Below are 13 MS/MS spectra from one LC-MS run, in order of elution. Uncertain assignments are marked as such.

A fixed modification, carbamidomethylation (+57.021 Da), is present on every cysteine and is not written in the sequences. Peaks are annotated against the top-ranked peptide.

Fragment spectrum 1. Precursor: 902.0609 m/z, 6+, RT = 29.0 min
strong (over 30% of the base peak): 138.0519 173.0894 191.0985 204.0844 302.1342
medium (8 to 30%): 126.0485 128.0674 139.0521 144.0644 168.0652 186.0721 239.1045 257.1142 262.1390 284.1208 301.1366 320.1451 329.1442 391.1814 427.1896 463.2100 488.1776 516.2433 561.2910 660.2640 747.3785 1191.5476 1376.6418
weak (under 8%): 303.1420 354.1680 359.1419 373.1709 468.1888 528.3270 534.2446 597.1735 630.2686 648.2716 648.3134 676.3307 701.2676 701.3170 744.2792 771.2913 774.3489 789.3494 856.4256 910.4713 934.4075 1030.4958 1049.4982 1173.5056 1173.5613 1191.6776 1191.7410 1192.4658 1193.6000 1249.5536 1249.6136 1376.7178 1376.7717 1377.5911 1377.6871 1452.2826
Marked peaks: no assignments
Suggested sequence: none found

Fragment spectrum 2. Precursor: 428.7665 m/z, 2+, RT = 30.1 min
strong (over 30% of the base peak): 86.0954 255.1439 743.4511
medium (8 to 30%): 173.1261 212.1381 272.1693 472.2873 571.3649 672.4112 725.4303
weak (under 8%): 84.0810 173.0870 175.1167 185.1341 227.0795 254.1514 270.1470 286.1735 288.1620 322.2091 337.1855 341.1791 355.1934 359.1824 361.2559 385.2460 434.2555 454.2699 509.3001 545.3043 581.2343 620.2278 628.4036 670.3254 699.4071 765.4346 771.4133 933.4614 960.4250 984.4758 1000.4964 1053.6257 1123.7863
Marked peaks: 175.1167 = y1, 472.2873 = y4, 672.4112 = y6, 743.4511 = y7, 185.1341 = b2, 272.1693 = b3, 385.2460 = b4, 454.2699 = y4-H2O, 725.4303 = y7-H2O, 254.1514 = b3-H2O, 86.0954 = imm(L/I)
Suggested sequence: IASLIPSR (confidence 0.75); or something else (confidence 0.25)

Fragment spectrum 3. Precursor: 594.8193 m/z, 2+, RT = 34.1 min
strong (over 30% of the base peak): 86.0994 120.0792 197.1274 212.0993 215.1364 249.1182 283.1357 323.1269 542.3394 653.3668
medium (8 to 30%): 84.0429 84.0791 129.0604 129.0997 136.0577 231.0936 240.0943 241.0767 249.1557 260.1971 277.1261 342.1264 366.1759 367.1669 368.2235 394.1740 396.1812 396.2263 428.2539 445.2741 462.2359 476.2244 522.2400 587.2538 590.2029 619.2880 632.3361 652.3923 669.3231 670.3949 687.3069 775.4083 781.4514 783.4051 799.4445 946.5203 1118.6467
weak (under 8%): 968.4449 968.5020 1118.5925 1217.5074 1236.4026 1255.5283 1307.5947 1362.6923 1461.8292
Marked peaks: 260.1971 = y2, 445.2741 = y4, 542.3394 = y5, 670.3949 = y6, 799.4445 = y7, 946.5203 = y8, 428.2539 = y4-NH3, 653.3668 = y6-NH3, 781.4514 = y7-H2O, 215.1364 = a2, 396.2263 = PNAI internal, 84.0429 = imm(E-H2O), 84.0791 = imm(K-NH3), 86.0994 = imm(L/I), 120.0792 = imm(F)
Suggested sequence: EIFEQPNAIK (confidence 0.99)
Residues the ladder does not order: E1-I2, N7-A8, I9-K10

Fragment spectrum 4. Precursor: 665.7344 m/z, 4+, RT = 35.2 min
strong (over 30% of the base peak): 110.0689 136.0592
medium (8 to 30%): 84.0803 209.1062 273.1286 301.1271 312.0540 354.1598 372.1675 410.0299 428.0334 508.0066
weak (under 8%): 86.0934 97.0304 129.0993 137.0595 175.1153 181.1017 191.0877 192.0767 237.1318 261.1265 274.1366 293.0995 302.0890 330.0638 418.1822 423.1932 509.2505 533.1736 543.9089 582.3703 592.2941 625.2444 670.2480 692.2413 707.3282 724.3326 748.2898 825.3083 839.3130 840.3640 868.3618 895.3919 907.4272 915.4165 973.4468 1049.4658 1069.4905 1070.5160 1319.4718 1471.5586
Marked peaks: no assignments
Suggested sequence: unassigned

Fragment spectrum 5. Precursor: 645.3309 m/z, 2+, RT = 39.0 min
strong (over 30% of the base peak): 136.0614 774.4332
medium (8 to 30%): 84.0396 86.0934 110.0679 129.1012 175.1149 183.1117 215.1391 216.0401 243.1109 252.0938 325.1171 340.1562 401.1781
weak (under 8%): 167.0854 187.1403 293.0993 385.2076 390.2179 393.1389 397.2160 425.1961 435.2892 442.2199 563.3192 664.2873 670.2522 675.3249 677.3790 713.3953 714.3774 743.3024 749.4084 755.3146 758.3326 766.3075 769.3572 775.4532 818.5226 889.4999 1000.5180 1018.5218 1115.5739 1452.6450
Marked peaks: 175.1149 = y1, 435.2892 = y3, 563.3192 = y4, 677.3790 = y5, 774.4332 = y6, 1018.5218 = y8, 1115.5739 = b10, 1000.5180 = y8-H2O
Suggested sequence: GTLEDPNQFIR (confidence 0.85); or something else (confidence 0.15)
Residues the ladder does not order: G1-L3, E4-D5, F9-I10

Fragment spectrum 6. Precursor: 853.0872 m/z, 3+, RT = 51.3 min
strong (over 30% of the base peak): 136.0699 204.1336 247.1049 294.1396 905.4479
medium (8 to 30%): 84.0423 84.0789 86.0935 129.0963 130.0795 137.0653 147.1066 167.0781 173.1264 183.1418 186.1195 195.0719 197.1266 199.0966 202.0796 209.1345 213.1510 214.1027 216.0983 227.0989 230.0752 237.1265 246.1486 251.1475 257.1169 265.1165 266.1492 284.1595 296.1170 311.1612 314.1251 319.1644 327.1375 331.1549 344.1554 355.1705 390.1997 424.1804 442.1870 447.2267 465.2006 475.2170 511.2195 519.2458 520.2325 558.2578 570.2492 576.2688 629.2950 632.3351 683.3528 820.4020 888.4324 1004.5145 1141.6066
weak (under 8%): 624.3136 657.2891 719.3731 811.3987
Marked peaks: 204.1336 = y2, 319.1644 = y3, 390.1997 = y4, 519.2458 = y5, 632.3351 = y6, 719.3731 = y7, 905.4479 = y8, 1004.5145 = y9, 1141.6066 = y10, 475.2170 = b4, 576.2688 = b5, 888.4324 = y8-NH3, 683.3528 = y12-NH3^2, 195.0719 = b2-H2O, 294.1396 = b3-H2O, 558.2578 = b5-H2O, 629.2950 = b6-H2O, 84.0423 = a1, 284.1595 = a3, 447.2267 = a4, 344.1554 = SQQ internal, 570.2492 = PESQQ internal, 84.0789 = imm(K-NH3), 86.0935 = imm(L/I)
Suggested sequence: [Gln->pyro-Glu]-QTVYTASPESQQIHVWSLEADGK (confidence 0.99)
Residues the ladder does not order: Q1-Y4, A6-I13, G22-K23

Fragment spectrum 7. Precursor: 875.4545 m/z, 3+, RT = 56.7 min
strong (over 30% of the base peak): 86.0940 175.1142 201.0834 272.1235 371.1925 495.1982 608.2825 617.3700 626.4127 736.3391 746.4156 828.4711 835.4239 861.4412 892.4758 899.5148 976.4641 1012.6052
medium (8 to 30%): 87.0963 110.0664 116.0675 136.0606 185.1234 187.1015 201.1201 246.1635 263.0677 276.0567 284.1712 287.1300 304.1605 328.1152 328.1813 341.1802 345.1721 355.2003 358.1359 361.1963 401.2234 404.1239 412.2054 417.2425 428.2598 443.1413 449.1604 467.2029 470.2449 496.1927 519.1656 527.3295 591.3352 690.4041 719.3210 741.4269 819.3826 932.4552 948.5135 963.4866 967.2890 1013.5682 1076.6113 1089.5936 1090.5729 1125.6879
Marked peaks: 175.1142 = y1, 304.1605 = y2, 417.2425 = y3, 617.3700 = y5, 746.4156 = y6, 861.4412 = y7, 976.4641 = y8, 358.1359 = b3, 495.1982 = b4, 608.2825 = b5, 736.3391 = b6, 835.4239 = b7, 948.5135 = b8, 287.1300 = y2-NH3, 719.3210 = b6-NH3, 467.2029 = a4, 86.0940 = imm(L/I), 87.0963 = imm(L/I) isotope, 496.1927 = b4 isotope
Suggested sequence: NNEHIQVITSLTNALDDETVIER (confidence 0.99)
Residues the ladder does not order: N1-E3, T9-L15, T19-V20

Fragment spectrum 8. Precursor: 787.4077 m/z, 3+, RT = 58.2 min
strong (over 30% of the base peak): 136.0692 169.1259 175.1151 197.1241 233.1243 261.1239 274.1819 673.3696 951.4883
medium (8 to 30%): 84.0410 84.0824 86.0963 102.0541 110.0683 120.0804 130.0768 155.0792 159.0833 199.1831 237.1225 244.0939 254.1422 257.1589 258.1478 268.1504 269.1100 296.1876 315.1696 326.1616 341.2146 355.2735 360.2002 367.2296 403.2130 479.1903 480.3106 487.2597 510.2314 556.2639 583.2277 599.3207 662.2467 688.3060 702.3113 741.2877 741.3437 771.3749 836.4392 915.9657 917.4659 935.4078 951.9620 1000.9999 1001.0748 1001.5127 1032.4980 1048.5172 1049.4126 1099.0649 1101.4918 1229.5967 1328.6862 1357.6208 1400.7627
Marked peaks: 175.1151 = y1, 274.1819 = y2, 673.3696 = y6, 917.4659 = y8, 1032.4980 = y9, 915.9657 = y15^2, 951.4883 = y16^2, 1000.9999 = y17^2, 1099.0649 = y19^2, 261.1239 = b2, 360.2002 = b3, 1328.6862 = b11, 257.1589 = y2-NH3, 599.3207 = y5-NH3, 771.3749 = y7-NH3, 1357.6208 = y11-NH3, 233.1243 = a2, 86.0963 = imm(L/I), 102.0541 = imm(E), 1001.5127 = y17^2 isotope
Suggested sequence: YPVVALITEWRDEDGNVEVR (confidence 0.95)
Residues the ladder does not order: L6-R11, E13-D14, G15-E18

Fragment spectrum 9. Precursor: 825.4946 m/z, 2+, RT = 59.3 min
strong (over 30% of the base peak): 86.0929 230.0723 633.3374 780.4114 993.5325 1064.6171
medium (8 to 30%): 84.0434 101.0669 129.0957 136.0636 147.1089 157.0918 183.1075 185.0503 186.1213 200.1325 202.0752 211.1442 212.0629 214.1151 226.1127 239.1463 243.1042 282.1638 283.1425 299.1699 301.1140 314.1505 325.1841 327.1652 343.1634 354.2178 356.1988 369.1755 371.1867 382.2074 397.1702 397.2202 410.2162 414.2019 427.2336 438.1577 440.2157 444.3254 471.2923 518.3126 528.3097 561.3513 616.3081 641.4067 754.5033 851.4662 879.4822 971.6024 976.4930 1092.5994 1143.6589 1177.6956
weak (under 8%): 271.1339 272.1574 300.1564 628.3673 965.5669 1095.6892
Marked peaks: 147.1089 = y1, 471.2923 = y4, 528.3097 = y5, 641.4067 = y6, 754.5033 = y7, 1095.6892 = y10, 212.0629 = b2-NH3, 879.4822 = b9-NH3, 84.0434 = imm(Q-NH3)
Suggested sequence: NNLAAADIILLGPQVK (confidence 0.90)
Residues the ladder does not order: N1-A6, D7-I9, P13-V15
Likely co-fragmented peptide: RVVYDFVNVIQGDATLNQALIK, 3+, precursor 826.13. Ions: 444.3254 = y4, 518.3126 = b4, 633.3374 = b5, 780.4114 = b6, 971.6024 = y9, 993.5325 = b8, 1092.5994 = b9

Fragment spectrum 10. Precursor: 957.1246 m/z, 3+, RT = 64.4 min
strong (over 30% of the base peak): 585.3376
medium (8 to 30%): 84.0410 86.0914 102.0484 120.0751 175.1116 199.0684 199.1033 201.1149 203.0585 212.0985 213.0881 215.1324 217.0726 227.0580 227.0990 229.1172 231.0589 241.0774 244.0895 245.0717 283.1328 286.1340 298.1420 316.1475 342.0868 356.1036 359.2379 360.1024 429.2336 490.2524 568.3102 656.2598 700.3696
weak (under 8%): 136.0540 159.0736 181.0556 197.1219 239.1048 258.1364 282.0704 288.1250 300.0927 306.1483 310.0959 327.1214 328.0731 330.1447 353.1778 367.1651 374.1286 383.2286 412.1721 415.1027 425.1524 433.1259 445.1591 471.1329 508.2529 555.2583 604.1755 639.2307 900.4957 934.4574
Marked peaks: no assignments
Suggested sequence: none found

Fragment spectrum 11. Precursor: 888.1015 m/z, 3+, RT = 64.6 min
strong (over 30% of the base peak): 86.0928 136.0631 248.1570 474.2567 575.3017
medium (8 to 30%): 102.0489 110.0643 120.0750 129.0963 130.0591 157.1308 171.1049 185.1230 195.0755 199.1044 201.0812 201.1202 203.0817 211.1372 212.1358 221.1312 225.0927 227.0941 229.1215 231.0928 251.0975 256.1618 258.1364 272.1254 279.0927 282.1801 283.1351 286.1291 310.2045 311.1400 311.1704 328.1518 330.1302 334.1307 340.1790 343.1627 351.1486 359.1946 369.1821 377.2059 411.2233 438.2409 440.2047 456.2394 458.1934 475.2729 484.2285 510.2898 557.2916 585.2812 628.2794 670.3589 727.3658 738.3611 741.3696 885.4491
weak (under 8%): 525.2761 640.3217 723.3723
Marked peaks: 248.1570 = y2, 377.2059 = y3, 474.2567 = y4, 575.3017 = y5, 738.3611 = y6, 185.1230 = b2, 256.1618 = b3, 456.2394 = b5, 585.2812 = b6, 741.3696 = b8, 359.1946 = y3-H2O, 229.1215 = y4-NH3^2, 557.2916 = y5-H2O, 438.2409 = b5-H2O, 723.3723 = b8-H2O, 157.1308 = a2, 272.1254 = AAE internal, 328.1518 = TPE internal, 330.1302 = AEE internal, 86.0928 = imm(L/I)
Suggested sequence: ALAAEEGVVAMGETGLDYFYTPETK (confidence 0.90)
Residues the ladder does not order: A1-L2, A4-E5, G7-V8, V9-F19, T24-K25

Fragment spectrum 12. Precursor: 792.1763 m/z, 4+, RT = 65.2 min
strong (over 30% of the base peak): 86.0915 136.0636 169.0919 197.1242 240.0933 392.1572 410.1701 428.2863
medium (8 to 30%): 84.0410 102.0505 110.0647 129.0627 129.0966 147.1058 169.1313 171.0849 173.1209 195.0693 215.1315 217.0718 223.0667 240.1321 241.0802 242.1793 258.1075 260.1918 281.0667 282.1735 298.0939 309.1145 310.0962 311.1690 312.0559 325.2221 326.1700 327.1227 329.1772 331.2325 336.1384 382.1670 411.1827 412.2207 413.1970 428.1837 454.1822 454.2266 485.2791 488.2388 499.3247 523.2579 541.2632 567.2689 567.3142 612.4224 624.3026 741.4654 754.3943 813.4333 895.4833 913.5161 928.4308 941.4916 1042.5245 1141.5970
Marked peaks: 260.1918 = y2, 331.2325 = y3, 428.2863 = y4, 499.3247 = y5, 612.4224 = y6, 741.4654 = y7, 913.5161 = y9, 258.1075 = b2, 240.0933 = b2-H2O, 241.0802 = b2-NH3, 327.1227 = b3-H2O, 428.1837 = b4-H2O, 541.2632 = b5-H2O, 240.1321 = APA internal, 329.1772 = ITGG internal, 411.1827 = CHI internal, 454.1822 = GVCH internal
Suggested sequence: EQSTIPVITGGIGVCHIFVDETAEIAPALK (confidence 0.45); or EQSTIPVITGGIGVCHIFVDETAELAPALK (confidence 0.45)
The I/L forms fit the peaks equally well.

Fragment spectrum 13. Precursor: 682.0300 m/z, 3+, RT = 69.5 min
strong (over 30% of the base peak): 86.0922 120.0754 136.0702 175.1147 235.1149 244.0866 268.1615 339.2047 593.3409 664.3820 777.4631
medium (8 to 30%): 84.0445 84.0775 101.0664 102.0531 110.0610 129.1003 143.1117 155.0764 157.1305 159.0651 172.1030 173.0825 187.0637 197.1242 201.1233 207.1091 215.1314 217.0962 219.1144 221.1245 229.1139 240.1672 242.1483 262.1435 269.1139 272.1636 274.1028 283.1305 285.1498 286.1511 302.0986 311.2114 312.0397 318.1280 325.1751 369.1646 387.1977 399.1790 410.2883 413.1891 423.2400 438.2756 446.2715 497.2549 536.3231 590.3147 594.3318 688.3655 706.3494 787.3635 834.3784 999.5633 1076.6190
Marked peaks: 175.1147 = y1, 423.2400 = y3, 536.3231 = y4, 593.3409 = y5, 664.3820 = y6, 777.4631 = y7, 1076.6190 = y10, 244.0866 = b3, 242.1483 = GIA internal, 268.1615 = PGI internal, 272.1636 = AVT internal, 274.1028 = TDG internal, 302.0986 = DGE internal, 339.2047 = APGI internal, 438.2756 = PGIAV internal, 84.0445 = imm(E-H2O), 102.0531 = imm(E)
Suggested sequence: GADAPGIAVTDGEILAGIFTR (confidence 0.90)
Residues the ladder does not order: G1-D3, A4-D11, G12-I14, F19-T20

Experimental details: Phosphoproteomic-style LC-MS/MS runs of what is probably Klebsiella pneumoniae, with peptides enriched by hydroxy acid-modified metal oxide chromatography (HAMMOC). Runs include enriched samples, a precipitate fraction and a magA-labelled sample set, each in duplicate. Phosphopeptide enrichment by HAMMOC (hydroxy acid-modified metal oxide chromatography) followed by LC-MS/MS; some runs analyse a precipitate fraction. Proteins were digested with trypsin.